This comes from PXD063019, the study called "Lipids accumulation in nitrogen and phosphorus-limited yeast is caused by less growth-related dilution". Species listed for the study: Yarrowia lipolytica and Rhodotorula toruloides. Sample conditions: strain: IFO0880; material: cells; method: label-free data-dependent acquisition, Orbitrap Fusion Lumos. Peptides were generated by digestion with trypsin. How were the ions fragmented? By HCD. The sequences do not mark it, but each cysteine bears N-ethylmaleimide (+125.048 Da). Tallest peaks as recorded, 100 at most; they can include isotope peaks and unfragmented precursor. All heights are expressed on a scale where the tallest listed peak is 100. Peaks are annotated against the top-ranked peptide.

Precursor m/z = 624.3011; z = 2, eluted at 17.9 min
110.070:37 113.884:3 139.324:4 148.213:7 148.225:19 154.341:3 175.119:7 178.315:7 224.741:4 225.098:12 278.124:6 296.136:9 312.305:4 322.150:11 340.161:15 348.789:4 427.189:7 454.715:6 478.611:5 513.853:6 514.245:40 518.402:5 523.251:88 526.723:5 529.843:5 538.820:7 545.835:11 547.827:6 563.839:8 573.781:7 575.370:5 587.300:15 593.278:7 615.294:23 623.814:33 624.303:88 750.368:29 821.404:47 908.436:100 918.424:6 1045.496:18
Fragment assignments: y1 +R = 175.119; y5 = 587.300; y6 +Y = 750.368; y7 +A = 821.404; y8 +S = 908.436; y9 +H = 1045.496; y9^2 = 523.251; y10^2 +T = 573.781; b3 +TTH = 340.161; b4 +S = 427.189; y9-18^2 = 514.245; b3-18 = 322.150; parent-18^2 = 615.294; int(HS) = 225.098; int(HSA-18) = 278.124; int(HSA) = 296.136; immonium H = 110.070
Shortlist:
* TTHSAYGAHFR (confident, 99%)
Mods: none
Theoretical neutral mass: 1246.5843 Da
Matched intensity: 65%
Backbone bonds with an ion: 7 of 10
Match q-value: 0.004
Precursor neutral mass: 1246.588 Da
Order not shown by the fragments: G7-F10